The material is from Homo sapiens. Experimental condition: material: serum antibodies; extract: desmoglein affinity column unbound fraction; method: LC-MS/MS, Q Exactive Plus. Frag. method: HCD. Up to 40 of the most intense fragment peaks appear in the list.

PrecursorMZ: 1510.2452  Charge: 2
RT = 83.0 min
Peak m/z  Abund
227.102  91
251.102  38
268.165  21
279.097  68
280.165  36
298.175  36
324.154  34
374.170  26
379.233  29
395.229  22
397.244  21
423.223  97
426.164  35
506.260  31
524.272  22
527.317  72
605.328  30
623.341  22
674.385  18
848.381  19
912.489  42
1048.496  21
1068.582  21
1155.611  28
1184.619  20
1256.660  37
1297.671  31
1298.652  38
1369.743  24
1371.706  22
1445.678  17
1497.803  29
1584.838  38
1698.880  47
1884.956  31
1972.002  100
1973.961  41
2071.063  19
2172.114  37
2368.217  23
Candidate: DYFPEPVTVSWNSGALTSGVHTFPAVLQ (prob. 99%)
PTMs: none | Molecular formula: C140H203N33O42 | Calculated monoisotopic mass: 3018.4763 Da | Precursor mass error: -0.2 ppm | Matched intensity: 84% | Measured neutral mass: 3018.476 Da | Order not fixed by the main ion series: D1-Y2, P4-E5, P6-V7, G14-A15, G19-V20, H21-T22, P24-Q28
Peak annotations:
227.102: PE internal
251.102: a2
268.165: PAV internal
279.097: b2
280.165: PVT-H2O internal
298.175: PVT internal
324.154: PEP internal
374.170: FPE internal
397.244: PVTV internal
423.223: PEPV internal
426.164: b3
524.272: PEPVT internal
527.317: y5
623.341: PEPVTV internal
674.385: y6
848.381: b7
912.489: y8
1048.496: b9
1068.582: y10
1155.611: y11
1184.619: y23^2
1256.660: y12
1297.671: y25^2
1369.743: y13
1497.803: y15
1584.838: y16
1698.880: y17
1884.956: y18
1972.002: y19
2071.063: y20
2172.114: y21
2368.217: y23